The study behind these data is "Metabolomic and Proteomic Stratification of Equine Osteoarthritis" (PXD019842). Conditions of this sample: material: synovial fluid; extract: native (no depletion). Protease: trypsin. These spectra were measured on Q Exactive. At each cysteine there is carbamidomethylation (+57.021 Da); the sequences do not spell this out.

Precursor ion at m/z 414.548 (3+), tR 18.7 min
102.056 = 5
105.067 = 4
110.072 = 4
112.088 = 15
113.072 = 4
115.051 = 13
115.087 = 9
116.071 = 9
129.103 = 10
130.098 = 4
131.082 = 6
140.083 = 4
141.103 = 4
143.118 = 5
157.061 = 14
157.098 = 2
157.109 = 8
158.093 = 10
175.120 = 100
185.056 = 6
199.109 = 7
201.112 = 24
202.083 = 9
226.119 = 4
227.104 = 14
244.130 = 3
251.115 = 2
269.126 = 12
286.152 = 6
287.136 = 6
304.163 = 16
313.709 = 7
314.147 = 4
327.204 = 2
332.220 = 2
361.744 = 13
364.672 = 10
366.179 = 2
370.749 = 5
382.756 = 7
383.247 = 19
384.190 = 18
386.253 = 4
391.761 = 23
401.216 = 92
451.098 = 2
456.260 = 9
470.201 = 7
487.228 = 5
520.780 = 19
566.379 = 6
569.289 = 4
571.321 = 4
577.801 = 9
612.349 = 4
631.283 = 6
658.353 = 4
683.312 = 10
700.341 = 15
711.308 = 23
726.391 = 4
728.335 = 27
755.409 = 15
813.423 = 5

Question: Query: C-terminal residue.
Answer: Arginine (R).

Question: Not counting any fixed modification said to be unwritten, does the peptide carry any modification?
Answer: No modification to report.

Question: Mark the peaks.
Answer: 102.06 imm E; 112.09 imm R-NH3; 157.11 y_1-H2O; 158.09 y_1-NH3; 175.12 y_1; 185.06 b_2-NH3; 199.11 int PE-CO; 201.11 y_3²⁺; 202.08 b_2; 227.10 int PE; 286.15 y_2-H2O; 287.14 y_2-NH3; 304.16 y_2; 364.67 b_7²⁺; 384.19 y_3-NH3; 401.22 y_3; 456.26 y_8²⁺; 470.20 b_4-NH3; 487.23 b_4; 520.78 y_9²⁺; 569.29 y_10-NH3²⁺; 571.32 y_5; 577.80 y_10²⁺; 658.35 y_6; 700.34 a_7; 711.31 b_7-NH3; 728.34 b_7; 755.41 y_7

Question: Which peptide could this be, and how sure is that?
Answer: SNERPSGIPER [almost certain]

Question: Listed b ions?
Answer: b2, b4 and b7.

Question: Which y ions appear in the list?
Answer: y1, y2, y3, y5, y6, y7, y8, y9 and y10.

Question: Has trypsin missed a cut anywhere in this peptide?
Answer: Zero missed sites.